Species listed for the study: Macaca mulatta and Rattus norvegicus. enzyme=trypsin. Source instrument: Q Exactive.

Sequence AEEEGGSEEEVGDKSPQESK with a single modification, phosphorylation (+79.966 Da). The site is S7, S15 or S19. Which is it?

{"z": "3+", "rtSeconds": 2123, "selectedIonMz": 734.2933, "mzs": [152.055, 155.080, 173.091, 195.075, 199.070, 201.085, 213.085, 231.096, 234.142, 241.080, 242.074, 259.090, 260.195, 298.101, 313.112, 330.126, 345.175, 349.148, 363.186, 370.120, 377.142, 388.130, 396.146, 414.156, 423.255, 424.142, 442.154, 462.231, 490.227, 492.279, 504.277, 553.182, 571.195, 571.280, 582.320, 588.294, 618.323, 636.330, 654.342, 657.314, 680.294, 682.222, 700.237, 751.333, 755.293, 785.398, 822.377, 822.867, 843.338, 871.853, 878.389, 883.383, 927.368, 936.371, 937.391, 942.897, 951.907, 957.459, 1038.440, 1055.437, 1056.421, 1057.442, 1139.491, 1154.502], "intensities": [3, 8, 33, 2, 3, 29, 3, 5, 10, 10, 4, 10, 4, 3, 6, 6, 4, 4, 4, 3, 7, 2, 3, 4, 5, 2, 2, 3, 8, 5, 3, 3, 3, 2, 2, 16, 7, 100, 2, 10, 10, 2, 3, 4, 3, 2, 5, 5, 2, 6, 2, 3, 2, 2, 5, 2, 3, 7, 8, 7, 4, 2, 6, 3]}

The site is S15, and the peptide is written AEEEGGSEEEVGDKS[Phospho]PQESK. S15 accounts for y2 at 234.142, y3 at 363.186 and y5 at 588.294, which S19 cannot do. It is S15, and not S7, that fits y6 at 755.293, y7 at 883.383 and y9 at 1055.437.

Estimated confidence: fairly high, 90%
Interpreted peaks: a2 at 173.091, b2 at 201.085, y2 at 234.142, b3 at 330.126, y3-H2O at 345.175, y3 at 363.186, internal-EEE-H2O at 370.120, internal-EEE at 388.130, y5 at 588.294, y6-H3PO4 at 657.314, y6 at 755.293, y7-H3PO4 at 785.398, y16-H3PO4++ at 822.867, y15++ at 843.338, y16++ at 871.853, y7 at 883.383, y17-H2O++ at 927.368, y17++ at 936.371, y18-H3PO4++ at 951.907, y9-H3PO4 at 957.459, y9 at 1055.437, y19-H2O++ at 1056.421, y10 at 1154.502